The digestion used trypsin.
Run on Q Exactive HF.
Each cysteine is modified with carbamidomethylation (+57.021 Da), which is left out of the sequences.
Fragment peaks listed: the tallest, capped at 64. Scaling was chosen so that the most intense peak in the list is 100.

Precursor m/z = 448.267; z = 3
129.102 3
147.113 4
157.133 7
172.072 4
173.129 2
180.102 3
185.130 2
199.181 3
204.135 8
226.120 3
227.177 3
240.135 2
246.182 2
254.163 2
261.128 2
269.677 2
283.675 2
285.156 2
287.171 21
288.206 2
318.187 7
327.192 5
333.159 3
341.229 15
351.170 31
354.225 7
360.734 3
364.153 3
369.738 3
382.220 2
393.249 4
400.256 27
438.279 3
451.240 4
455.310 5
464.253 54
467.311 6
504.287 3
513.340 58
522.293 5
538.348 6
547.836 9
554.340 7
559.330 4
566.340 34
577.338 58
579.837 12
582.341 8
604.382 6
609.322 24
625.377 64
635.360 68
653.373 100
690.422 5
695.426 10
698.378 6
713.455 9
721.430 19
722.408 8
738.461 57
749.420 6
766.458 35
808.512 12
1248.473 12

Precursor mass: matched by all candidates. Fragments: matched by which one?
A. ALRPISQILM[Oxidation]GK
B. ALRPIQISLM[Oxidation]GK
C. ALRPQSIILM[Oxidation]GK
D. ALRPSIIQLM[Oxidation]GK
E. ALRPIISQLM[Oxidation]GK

Candidate C. How many b and y ions does each candidate match? 10 for A, 8 for B, 15 for C, 8 for D and 8 for E.

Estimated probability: 0.99
Peak identities:
y1-H2O	129.102
y1	147.113
a2	157.133
b2	185.130
int(II-CO)	199.181
y2	204.135
int(PQ)	226.120
int(II)	227.177
int(RP)	254.163
int(LM[Oxidation])	261.128
b5++	283.675
y3-CH4SO	287.171
b6-H2O++	318.187
b6++	327.192
y3-H2O	333.159
b3	341.229
y3	351.170
int(RPQ)	382.220
y4-CH4SO	400.256
b4	438.279
y4	464.253
y5-CH4SO	513.340
a5	538.348
y10-CH4SO++	547.836
b5	566.340
y5	577.338
y10++	579.837
a6	625.377
b6-H2O	635.360
b6	653.373
y6	690.422
y7-CH4SO	713.455
a7	738.461
b7	766.458